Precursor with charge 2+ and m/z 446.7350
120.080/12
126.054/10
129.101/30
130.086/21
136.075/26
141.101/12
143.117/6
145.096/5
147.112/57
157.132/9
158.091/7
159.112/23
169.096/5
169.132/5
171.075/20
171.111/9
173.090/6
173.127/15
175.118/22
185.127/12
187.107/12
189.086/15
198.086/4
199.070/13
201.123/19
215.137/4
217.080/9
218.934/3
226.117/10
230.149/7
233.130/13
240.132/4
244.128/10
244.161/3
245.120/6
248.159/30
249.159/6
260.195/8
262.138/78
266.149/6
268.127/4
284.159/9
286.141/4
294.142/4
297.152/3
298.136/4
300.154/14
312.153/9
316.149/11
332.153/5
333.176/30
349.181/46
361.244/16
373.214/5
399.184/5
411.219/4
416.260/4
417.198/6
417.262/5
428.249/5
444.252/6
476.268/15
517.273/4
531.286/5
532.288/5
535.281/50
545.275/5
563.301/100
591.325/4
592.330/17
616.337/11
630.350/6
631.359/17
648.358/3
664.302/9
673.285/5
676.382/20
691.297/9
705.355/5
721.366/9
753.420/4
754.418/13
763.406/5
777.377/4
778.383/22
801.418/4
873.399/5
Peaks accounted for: 147.11 [y1 +K]; 248.16 [y2 +T]; 361.24 [y3 +L]; 476.27 [y4 +D]; 563.30 [y5 +S]; 676.38 [y6 +I]; 763.41 [y7 +S]; 217.08 [b2 +ES]; 417.20 [b4 +IS]; 129.10 [y1-H2O]; 130.09 [y1-NH3]; 230.15 [y2-H2O]; 373.21 [y7-H2O^2]; 199.07 [b2-H2O]; 312.15 [b3-H2O]; 399.18 [b4-H2O]; 189.09 [a2]; 298.14 [int(ISD-H2O)]; 316.15 [int(ISD)]
Best hit: ESISDLTK (0.99)
Modified residues: none; Theoretical neutral mass: 891.4549 Da; Mass error: +0.6 ppm; Explained intensity: 34%; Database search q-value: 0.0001; Source protein: DNA repair protein rad-50 (rad-50, O44199); Position in protein: 1090-1097; Species: Caenorhabditis elegans; Order not fixed by the main ion series: none

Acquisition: The sample was obtained from Caenorhabditis elegans. Sample details: material: embryos; treatment: heat stress (26 °C); extract: GFP-Trap immunoprecipitation. Proteins were proteolysed with trypsin. The peptide ions were fragmented by HCD; the mass spectrometer was Orbitrap Exploris 480.